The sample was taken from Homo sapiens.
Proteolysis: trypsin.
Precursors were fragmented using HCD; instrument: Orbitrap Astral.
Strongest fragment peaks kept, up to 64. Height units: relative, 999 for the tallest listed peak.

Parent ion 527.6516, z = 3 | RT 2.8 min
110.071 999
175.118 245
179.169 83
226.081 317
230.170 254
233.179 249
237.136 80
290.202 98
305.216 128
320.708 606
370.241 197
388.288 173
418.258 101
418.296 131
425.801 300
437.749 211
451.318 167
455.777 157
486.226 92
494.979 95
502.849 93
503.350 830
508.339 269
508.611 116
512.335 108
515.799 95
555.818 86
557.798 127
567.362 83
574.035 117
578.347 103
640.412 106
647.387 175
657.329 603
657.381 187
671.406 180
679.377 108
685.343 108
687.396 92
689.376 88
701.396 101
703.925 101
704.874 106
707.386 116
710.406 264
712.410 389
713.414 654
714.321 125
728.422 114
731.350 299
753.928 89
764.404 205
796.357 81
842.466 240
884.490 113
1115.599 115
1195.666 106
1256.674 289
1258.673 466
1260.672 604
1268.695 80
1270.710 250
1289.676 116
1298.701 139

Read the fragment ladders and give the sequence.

Precursor neutral mass is 1579.933 Da (m/z 527.6516, charge state 3+).

The y ladder begins at 19.018 (water plus a proton) and is read from the C-terminus:
y1 451.318: +432.300 = K(+304.21)
y2 508.339: +57.021 = G
y3 671.406: +163.067 = Y
y4 728.422: +57.016 = G
y5 842.466: +114.044 = N
Step from the last y ion to MH+: 738.47 = unidentified residues

b ions read from the N-terminal end; the starting point is a proton (1.007):
b2 503.350: +502.343 = possibly V + V, after taking off the terminal +304.21
b3 640.412: +137.062 = H

Joining the ladders at b 640.412 and y 842.466: 99.07 = V

What the steps support is <gap 502.343>HVNGYGK(+304.21); they leave the rest open.

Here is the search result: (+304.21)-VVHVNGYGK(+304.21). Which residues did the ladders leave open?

502.343 Da is (+304.21)-VV, whose residues add up to 502.344.
The whole peptide comes to 1579.933 Da, against 1579.933 measured.

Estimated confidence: 99%
What each peak is:
imm(H) 110.071
b3++ 320.708
b4++ 370.241
b5-H2O++ 418.258
y1 451.318
b6++ 455.777
b2 503.350
y2 508.339
b3 640.412
y3 671.406
y4 728.422
y5 842.466